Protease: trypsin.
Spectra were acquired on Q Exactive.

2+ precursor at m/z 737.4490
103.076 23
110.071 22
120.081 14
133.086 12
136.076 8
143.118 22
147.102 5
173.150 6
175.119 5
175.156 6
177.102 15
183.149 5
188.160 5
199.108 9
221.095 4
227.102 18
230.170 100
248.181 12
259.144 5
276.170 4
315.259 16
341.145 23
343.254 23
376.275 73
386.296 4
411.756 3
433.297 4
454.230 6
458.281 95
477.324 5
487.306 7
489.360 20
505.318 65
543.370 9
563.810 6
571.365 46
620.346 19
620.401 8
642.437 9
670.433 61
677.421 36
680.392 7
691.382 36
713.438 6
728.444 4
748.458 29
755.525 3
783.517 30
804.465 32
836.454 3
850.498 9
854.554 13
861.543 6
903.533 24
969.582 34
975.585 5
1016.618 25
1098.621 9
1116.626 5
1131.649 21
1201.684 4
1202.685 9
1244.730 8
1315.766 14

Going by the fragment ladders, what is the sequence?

Neutral mass 1472.883 Da (precursor m/z 737.4490, 2+).

For the y series, read from the C-terminus and start from water plus a proton (19.018):
y1 376.275: +357.257 = K(+229.16)
y2 505.318: +129.043 = E
y3 620.346: +115.028 = D
y4 691.382: +71.036 = A
y5 804.465: +113.083 = L/I
y6 903.533: +99.068 = V
y7 1016.618: +113.085 = L/I
y8 1131.649: +115.031 = D
The whole peptide (MH+) lies 342.24 above the last y ion, matching L/I with the terminal +229.16

Starting from a proton (1.007), the b series reads from the N-terminus:
b1 343.254: +342.247 = L/I with the terminal +229.16
b2 458.281: +115.027 = D
b3 571.365: +113.084 = L/I
b4 670.433: +99.068 = V
b5 783.517: +113.084 = L/I
b6 854.554: +71.037 = A
b7 969.582: +115.028 = D
b8 1098.621: +129.039 = E
Gap between the last b ion and the whole peptide (MH+, less water): 357.26 = K(+229.16)

Peptide matched to the spectrum: (+229.16)-LDIVIADEK(+229.16), computed mass 1472.886 Da. Note that the steps do not separate L from I.

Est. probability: 99%
Annotated peaks:
230.170	cleaved tag
315.259	a1+
343.254	b1+
376.275	y1+
458.281	b2+
487.306	y2-H2O+
505.318	y2+
543.370	a3+
571.365	b3+
620.346	y3+
642.437	a4+
670.433	b4+
691.382	y4+
728.444	precursor-H2O++
755.525	a5+
783.517	b5+
804.465	y5+
854.554	b6+
903.533	y6+
969.582	b7+
1016.618	y7+
1098.621	b8+
1131.649	y8+